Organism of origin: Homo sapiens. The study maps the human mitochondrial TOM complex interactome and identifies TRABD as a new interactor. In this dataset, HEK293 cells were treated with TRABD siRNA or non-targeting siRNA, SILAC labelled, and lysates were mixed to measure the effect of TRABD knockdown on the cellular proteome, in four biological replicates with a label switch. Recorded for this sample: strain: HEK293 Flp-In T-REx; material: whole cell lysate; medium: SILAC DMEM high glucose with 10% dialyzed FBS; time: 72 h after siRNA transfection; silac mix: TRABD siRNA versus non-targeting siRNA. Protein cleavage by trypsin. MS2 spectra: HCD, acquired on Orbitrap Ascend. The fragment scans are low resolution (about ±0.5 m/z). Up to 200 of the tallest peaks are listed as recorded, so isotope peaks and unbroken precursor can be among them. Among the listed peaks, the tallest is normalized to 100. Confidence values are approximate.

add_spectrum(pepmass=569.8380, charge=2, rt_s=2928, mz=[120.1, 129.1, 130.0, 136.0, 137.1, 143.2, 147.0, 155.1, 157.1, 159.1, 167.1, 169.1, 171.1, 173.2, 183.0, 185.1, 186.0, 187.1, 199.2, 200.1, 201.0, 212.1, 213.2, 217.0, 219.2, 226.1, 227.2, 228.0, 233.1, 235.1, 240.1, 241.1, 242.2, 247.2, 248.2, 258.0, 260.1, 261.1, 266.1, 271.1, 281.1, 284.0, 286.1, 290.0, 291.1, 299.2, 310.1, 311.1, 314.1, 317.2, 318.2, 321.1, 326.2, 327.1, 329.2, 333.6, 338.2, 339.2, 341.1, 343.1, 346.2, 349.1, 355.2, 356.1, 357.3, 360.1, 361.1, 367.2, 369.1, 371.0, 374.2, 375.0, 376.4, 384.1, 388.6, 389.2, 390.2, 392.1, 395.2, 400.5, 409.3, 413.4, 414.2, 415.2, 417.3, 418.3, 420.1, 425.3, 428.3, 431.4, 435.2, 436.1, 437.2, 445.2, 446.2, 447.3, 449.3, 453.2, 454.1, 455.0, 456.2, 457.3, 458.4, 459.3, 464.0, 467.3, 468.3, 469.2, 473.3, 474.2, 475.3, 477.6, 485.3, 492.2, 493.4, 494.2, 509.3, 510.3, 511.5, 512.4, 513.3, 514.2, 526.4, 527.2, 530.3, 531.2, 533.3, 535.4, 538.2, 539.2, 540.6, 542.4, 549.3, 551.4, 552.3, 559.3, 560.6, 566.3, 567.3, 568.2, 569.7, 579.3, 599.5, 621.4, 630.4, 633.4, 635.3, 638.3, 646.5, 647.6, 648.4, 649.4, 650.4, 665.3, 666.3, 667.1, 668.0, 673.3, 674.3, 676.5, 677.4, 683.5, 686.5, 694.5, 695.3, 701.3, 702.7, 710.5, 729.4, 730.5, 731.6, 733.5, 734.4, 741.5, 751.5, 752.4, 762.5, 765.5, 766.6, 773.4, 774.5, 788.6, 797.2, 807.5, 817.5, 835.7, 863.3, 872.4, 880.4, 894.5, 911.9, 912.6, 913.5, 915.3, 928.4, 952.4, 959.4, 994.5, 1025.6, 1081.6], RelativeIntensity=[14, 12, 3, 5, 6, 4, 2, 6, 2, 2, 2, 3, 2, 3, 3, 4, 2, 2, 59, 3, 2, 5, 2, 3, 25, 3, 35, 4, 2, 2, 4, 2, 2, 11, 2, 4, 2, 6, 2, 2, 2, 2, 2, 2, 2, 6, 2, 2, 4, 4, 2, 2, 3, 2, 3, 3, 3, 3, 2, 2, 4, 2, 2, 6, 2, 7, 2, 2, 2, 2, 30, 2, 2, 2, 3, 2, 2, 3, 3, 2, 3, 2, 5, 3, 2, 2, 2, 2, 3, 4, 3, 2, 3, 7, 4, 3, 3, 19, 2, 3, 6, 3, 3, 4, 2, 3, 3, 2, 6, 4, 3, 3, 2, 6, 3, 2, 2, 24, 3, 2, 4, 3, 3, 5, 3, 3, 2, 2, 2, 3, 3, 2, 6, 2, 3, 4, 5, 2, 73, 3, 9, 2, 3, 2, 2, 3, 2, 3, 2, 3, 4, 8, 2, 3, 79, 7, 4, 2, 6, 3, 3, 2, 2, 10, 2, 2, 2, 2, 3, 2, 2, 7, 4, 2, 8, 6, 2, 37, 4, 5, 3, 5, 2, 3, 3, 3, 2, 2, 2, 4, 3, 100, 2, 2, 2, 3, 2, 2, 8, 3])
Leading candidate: IIFVVGGPGSGK[+8.0142]
Confidence: 0.99
Modifications: a heavy SILAC label on K12; Formula: C47[13C]6H87N11[15N]2O14; Calculated mass: 1137.6637 Da; Explained intensity: 48%; Bond coverage: 10 of 11; Species: Homo sapiens
Labelled peaks: 120.1: imm(F), 155.1: y1, 199.2: a2, 212.1: y2, 227.2: b2, 299.2: y3, 346.2: a3, 374.2: b3, 375.0: b3 isotope, 453.2: y5, 454.1: y5 isotope, 473.3: b4, 510.3: y6, 549.3: y7-H2O, 567.3: y7, 568.2: y7 isotope, 648.4: y8-H2O, 666.3: y8, 765.5: y9, 766.6: y9 isotope, 894.5: y10-H2O, 912.6: y10, 913.5: y10 isotope, 1025.6: y11